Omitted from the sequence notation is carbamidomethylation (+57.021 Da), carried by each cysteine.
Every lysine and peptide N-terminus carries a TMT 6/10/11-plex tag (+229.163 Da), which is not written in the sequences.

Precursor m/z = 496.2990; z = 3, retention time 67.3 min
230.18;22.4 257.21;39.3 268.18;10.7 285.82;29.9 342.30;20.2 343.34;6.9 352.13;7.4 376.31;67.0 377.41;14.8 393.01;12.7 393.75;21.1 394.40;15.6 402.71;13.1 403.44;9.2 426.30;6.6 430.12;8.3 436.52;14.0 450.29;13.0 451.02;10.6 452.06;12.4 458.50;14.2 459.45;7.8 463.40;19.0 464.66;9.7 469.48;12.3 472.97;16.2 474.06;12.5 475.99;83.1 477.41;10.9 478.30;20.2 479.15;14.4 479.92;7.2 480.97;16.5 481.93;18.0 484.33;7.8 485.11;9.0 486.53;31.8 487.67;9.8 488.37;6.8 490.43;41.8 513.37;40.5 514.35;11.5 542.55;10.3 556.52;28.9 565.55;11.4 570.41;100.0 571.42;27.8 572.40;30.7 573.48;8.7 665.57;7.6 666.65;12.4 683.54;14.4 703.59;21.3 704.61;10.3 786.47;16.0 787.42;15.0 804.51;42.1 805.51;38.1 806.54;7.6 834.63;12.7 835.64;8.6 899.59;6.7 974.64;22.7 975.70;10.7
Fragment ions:
257.21 y2^2
285.82 y3^2
342.30 y4^2
352.13 b5^2
376.31 y1
377.41 y1 M+1
393.01 y5^2
393.75 b6-18^2
402.71 b6^2
458.50 y6^2
490.43 prec-18^3
513.37 y2
514.35 y2 M+1
556.52 b9^2
570.41 y3
571.42 y3 M+1
572.40 b4
573.48 b4 M+1
665.57 y4-18
683.54 y4
703.59 b5
704.61 b5 M+1
786.47 b6-18
804.51 b6
899.59 b7-18
974.64 b8
975.70 b8 M+1
Rank 1: SLAAMTLGHK - 99%
Modifications: only the fixed ones
Molecular formula: C60[13C]8H117N15[15N]2O17S
Precursor mass error: +0.6 ppm
Intensity explained: 55%
Backbone bonds with an ion: 6 of 9
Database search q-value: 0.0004

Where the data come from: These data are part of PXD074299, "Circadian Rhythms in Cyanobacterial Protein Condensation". The sample was prepared from Synechococcus elongatus PCC 7942 = FACHB-805. Conditions of this sample: strain: PCC 7942; time: dusk; extract: soluble supernatant fraction. Protease: trypsin. Spectra from Orbitrap Fusion Lumos, fragmentation method CID. Fragment masses are of low resolution, good to about 0.5 m/z.